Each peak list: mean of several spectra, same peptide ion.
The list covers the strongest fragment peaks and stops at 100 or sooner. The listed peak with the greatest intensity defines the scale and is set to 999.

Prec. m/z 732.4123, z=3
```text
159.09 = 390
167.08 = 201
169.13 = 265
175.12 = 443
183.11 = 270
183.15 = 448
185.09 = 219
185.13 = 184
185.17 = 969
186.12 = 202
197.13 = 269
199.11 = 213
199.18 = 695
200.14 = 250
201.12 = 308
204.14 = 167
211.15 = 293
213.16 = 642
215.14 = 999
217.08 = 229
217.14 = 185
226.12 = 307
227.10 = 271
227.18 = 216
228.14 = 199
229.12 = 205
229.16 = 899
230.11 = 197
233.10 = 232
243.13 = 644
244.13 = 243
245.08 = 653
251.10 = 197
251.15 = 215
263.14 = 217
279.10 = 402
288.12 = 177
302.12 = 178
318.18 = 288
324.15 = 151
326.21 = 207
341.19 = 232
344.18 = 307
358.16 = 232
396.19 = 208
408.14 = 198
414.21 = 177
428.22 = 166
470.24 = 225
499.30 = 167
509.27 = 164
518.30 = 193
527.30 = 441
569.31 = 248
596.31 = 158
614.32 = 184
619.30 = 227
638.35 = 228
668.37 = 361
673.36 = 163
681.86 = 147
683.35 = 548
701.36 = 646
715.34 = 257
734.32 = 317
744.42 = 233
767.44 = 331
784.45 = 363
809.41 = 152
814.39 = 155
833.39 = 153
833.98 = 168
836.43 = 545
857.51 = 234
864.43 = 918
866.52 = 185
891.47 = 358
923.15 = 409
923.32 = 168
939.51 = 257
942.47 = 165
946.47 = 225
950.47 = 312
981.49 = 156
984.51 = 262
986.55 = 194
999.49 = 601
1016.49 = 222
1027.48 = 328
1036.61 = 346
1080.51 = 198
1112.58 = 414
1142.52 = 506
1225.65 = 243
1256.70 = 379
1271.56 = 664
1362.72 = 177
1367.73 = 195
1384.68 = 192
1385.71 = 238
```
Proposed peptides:
#1 VILADWLQGYGLVVVVEHGK (almost certain)
PTMs: none
Chemical formula: C104H163N25O27
Calculated mass: 2194.2150 Da
Explained intensity: 18%
Backbone bonds with an ion: 10 of 19
From protein: Murein hydrolase activator EnvC (envC, P37690)
Annotated peaks: y2+ (204.14); y3+ (341.19); y4+ (470.24); y5+ (569.31); y6+ (668.37); y7+ (767.44); y8+ (866.52); y10+ (1036.61); y12+ (1256.70); b2+ (213.16); y2-H2O+ (186.12); y4-NH3++ (227.10); y13-NH3+ (1367.73); y16-NH3++ (891.47); a2+ (185.17); imm W (159.09)

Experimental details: Sampled organism(s): Escherichia coli. Note that fragmentation was by HCD.